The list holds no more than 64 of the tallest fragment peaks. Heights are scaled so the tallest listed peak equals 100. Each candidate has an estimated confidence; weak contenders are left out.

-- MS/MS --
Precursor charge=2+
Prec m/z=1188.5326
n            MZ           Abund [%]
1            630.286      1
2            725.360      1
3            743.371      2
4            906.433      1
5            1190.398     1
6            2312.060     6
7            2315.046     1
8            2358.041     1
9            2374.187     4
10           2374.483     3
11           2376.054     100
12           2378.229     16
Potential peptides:
* SPGTWTIYFEGADYESHLM[+15.9949]R | 60%
Fragment ions:
630.286	b6
743.371	b7
906.433	b8
725.360	b7-H2O
2376.054	precursor

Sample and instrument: The biological source of the sample is Mus musculus. Experimental condition: treatment: proximity-dependent biotinylation of Lima1 interactors; extract: anti-biotin antibody enrichment of biotinylated peptides. Cleaved with trypsin. The instrument used was timsTOF Pro. Fragments with a clear isotope pattern were recalculated as singly charged ions.